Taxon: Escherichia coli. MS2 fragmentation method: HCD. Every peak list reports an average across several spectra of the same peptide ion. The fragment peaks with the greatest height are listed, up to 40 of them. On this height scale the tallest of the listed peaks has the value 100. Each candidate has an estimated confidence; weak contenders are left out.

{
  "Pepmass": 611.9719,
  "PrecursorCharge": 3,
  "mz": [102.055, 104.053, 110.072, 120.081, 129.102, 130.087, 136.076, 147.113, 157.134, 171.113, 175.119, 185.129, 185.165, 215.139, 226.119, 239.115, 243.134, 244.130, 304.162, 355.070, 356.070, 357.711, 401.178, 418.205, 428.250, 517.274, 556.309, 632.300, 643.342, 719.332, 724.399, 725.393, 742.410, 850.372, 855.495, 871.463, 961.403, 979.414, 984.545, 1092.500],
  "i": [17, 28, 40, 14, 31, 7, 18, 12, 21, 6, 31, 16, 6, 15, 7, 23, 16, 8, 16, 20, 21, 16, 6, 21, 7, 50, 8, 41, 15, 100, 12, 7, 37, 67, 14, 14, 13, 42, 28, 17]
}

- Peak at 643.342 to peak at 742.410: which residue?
  Taking the difference yields 99.068, in agreement with valine (V), residue mass 99.068.

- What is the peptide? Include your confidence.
  LADKQSVLEMSDVNER
Certainty: 99%

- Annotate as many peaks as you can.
  y1 (175.119) | y2 (304.162) | y3 (418.205) | y4 (517.274) | y5 (632.300) | y6 (719.332) | y7 (850.372) | y8 (979.414) | y9 (1092.500) | b2 (185.129) | b4 (428.250) | b5 (556.309) | b6 (643.342) | b7 (742.410) | b8 (855.495) | b9 (984.545) | y3-NH3 (401.178) | y8-H2O (961.403) | b7-H2O (724.399) | a2 (157.134) | LE-CO internal (215.139) | LE internal (243.134) | DK internal (244.130) | imm E (102.055) | imm M (104.053) | b7-H2O M+1 (725.393)

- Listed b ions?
  b2, b4, b5, b6, b7, b8 and b9.

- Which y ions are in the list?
  y1, y2, y3, y4, y5, y6, y7, y8 and y9.